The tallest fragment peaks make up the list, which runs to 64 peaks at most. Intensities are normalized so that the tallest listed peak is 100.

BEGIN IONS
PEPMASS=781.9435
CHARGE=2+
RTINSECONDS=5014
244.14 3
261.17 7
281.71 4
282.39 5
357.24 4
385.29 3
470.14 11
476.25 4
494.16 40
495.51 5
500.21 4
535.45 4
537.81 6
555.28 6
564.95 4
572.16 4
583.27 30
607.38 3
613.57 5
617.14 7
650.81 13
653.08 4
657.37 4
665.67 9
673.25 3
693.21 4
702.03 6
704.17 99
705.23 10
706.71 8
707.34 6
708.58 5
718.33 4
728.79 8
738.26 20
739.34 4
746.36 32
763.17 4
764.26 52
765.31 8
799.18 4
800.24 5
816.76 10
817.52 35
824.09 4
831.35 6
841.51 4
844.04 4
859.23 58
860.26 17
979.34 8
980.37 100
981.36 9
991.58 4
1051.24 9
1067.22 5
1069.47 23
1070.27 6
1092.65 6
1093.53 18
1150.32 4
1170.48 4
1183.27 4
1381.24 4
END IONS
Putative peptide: LDQLIYIPLPDEK(+6.02)
Certainty: 0.99
Mods: a heavy SILAC label on K13 | Precursor mass error: +1.6 ppm | Bonds covered: 7 of 12 | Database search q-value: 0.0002 | Precursor neutral mass: 1561.872 Da | Order taken from the database: L1-Q3, P10-K13
Peak annotations:
  494.16 y(4)
  607.38 y(5)
  704.17 y(6)
  817.52 y(7)
  980.37 y(8)
  1093.53 y(9)
  357.24 b(3)
  470.14 b(4)
  583.27 b(5)
  746.36 b(6)
  859.23 b(7)
  1069.47 b(9)
  476.25 y(4)-H2O
  841.51 b(7)-H2O
  555.28 a(5)
  718.33 a(6)
  831.35 a(7)
  705.23 y(6) isotope
  860.26 b(7) isotope
  981.36 y(8) isotope

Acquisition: The analysed material came from Mus musculus. Conditions of this sample: strain: TtT/GF; material: cultured cells; silac mix: vehicle (light) and SB431542 TGFβ receptor I inhibitor (heavy); fraction: fraction 2. Proteins were digested with trypsin. For these measurements the instrument was LTQ Orbitrap. Low-resolution MS/MS; allow 0.5 m/z on fragment masses.